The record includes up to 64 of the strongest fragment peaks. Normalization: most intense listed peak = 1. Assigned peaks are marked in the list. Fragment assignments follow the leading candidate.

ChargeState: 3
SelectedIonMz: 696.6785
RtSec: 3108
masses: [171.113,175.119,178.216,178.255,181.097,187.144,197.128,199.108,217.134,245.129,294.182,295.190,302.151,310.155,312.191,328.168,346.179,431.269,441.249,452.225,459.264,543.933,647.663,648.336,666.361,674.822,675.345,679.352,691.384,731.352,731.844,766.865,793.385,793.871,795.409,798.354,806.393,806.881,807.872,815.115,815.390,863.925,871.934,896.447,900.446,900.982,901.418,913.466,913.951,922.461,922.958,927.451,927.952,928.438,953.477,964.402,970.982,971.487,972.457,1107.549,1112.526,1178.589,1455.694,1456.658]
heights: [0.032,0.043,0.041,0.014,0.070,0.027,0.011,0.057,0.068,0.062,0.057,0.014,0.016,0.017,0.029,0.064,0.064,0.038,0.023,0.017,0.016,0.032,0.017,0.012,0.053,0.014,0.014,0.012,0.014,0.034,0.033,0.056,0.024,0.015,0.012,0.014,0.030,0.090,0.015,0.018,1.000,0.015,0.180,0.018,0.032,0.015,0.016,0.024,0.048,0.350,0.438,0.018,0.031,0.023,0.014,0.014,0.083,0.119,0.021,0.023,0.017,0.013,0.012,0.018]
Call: none found
Neutral mass: 2087.014 Da

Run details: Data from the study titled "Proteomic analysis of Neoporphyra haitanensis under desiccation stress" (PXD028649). Organism: Pyropia haitanensis. Recorded for this sample: material: thalli; treatment: hydrated (control). Digestion of the proteins employed trypsin. Spectra from Orbitrap Fusion Lumos, fragmentation method HCD.